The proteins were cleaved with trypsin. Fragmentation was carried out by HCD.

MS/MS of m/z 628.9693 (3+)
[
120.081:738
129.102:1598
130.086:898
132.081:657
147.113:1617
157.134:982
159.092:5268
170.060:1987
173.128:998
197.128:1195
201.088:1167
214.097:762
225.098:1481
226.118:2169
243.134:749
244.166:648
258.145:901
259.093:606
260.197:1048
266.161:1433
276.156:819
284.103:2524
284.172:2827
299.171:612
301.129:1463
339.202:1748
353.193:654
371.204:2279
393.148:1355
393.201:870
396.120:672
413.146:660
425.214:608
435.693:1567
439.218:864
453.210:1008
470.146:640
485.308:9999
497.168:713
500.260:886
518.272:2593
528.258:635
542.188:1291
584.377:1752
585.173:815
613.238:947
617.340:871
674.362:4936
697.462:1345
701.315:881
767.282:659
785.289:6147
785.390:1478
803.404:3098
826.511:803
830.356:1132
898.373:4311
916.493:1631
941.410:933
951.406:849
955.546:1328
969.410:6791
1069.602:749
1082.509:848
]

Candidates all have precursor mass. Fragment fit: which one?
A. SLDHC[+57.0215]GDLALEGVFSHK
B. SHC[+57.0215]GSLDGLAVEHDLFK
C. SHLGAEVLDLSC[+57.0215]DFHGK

Pick A, SLDHC[+57.0215]GDLALEGVFSHK. Series b and y, matched ions: 14 for A, 2 for B and 3 for C.

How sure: secure
Fragment ions: b(9) 969.410, b(7) 785.289, y(6) 674.362, b(8) 898.373, y(7) 803.404, y(2) 284.172, y(4) 518.272, y(3) 371.204, y(8) 916.493, y(1) 147.113, y(1)-H2O 129.102, internal SH 225.098, y(2)-H2O 266.161, b(7) 2+ 393.148, b(4) 453.210, a(2) 173.128, b(5) 613.238, a(9) 941.410, y(1)-NH3 130.086, y(4)-H2O 500.260, y(5) 617.340, y(7)-H2O 2+ 393.201, b(9)-H2O 951.406, internal LE 243.134, imm. F 120.081, b(7)-H2O 767.282, y(3)-H2O 353.193, internal DHC[+57.0215]G 470.146, a(4) 425.214